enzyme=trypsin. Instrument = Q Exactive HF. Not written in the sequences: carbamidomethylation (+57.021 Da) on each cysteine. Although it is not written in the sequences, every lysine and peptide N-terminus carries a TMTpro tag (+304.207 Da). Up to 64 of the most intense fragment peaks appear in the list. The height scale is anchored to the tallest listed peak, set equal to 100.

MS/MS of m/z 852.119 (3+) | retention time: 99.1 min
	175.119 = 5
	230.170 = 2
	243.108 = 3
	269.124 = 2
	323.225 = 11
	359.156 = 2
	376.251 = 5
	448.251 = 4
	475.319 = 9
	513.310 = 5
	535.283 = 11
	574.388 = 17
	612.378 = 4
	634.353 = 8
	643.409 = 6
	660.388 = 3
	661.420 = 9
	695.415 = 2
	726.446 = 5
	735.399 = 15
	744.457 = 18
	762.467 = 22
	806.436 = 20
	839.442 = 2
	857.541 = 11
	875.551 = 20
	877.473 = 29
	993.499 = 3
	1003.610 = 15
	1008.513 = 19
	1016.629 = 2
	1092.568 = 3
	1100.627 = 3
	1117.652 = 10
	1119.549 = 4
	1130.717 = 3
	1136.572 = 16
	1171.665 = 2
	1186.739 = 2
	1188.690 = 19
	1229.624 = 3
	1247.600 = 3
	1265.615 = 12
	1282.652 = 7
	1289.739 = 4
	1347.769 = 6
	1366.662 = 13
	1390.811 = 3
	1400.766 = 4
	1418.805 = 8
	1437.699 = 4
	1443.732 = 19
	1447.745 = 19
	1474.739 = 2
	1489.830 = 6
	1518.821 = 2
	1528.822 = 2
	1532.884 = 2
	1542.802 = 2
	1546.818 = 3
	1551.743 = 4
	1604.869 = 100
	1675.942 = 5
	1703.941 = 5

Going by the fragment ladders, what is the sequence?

Precursor: m/z 852.119; charge: 3+; neutral mass: 2553.335 Da.

Stepping through the y ions from the C-terminus, beginning from water plus a proton (19.018):
y1 175.119: +156.101 = R
y(n) 448.251: +273.132 = a gap that could be C(+57.02) + L/I
y(n) 535.283: +87.032 = S
y(n) 634.353: +99.070 = V
y(n) 735.399: +101.046 = T
y(n) 806.436: +71.037 = A
y(n) 877.473: +71.037 = A
y(n) 1008.513: +131.040 = M
y(n) 1136.572: +128.059 = Q
y(n) 1265.615: +129.043 = E
y(n) 1366.662: +101.047 = T
y(n) 1437.699: +71.037 = A
y(n) 1551.743: +114.044 = N
Final y -> MH+: 1002.60 = a stretch of undetermined residues

b series read N-terminus first; origin at a proton (1.007):
b2 475.319: +474.312 = a gap that could be A + V, or G + L/I, after taking off the terminal +304.21
b3 574.388: +99.069 = V
b4 661.420: +87.032 = S
b5 762.467: +101.047 = T
b6 875.551: +113.084 = L/I
b7 1003.610: +128.059 = Q
b8 1117.652: +114.042 = N
b9 1188.690: +71.038 = A
b10 1289.739: +101.049 = T

Reading, N- to C-terminus: {474.312}VSTLQNATEQMAATVS{273.132}R (unresolved stretches are given as masses). L stands for leucine or isoleucine, which have the same mass.

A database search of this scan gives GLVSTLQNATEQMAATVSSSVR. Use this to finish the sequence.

474.312 Da is [TMTpro]-GL, whose residues add up to 474.313.
273.132 Da is SSV, whose residues add up to 273.132.
Whole peptide: calculated 2553.339 Da, measured 2553.335.

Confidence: very strong
Matched peaks: 175.119 y1; 243.108 internal QN; 359.156 internal TEQ; 448.251 y4; 475.319 b2; 535.283 y5; 574.388 b3; 634.353 y6; 643.409 b4-18; 661.420 b4; 735.399 y7; 744.457 b5-18; 762.467 b5; 806.436 y8; 857.541 b6-18; 875.551 b6; 877.473 y9; 1003.610 b7; 1008.513 y10; 1100.627 b8-17; 1117.652 b8; 1119.549 y11-17; 1136.572 y11; 1171.665 b9-17; 1188.690 b9; 1247.600 y12-18; 1265.615 y12; 1289.739 b10; 1366.662 y13; 1400.766 b11-18; 1437.699 y14; 1528.822 b12-18; 1551.743 y15